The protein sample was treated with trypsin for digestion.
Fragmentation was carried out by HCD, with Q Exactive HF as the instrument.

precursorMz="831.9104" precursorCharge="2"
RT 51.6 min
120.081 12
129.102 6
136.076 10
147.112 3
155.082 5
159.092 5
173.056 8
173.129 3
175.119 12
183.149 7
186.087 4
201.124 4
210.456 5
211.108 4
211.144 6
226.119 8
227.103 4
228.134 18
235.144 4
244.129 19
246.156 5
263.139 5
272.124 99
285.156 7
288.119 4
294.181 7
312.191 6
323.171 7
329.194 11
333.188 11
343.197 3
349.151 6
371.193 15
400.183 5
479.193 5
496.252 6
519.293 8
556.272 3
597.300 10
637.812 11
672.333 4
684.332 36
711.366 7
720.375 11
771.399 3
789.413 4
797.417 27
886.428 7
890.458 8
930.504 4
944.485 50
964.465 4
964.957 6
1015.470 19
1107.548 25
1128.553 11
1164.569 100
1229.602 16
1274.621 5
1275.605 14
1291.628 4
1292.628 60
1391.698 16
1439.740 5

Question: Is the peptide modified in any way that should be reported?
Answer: Modifications to report: none.

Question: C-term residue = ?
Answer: Arginine, R.

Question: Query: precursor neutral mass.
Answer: With 1.00728 as the proton mass, (m/z − 1.00728) × 2 = 1661.806 Da.

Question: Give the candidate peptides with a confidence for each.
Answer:
1. DGVVQGYFLSTYSAR | 99%

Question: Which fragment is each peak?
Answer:
imm F 120.081
imm Y 136.076
b2 173.056
int. LS-CO 173.129
y1 175.119
int. QG 186.087
int. LS 201.124
int. VQ 228.134
a3 244.129
y2 246.156
b3 272.124
int. VQG 285.156
y3 333.188
a4 343.197
int. QGY 349.151
b4 371.193
y4 496.252
b6 556.272
y5 597.300
y11-H2O²⁺ 637.812
y6 684.332
y7 797.417
y8 944.485
y9 1107.548
y10 1164.569
y11-H2O 1274.621
y11-NH3 1275.605
y11 1292.628
y12 1391.698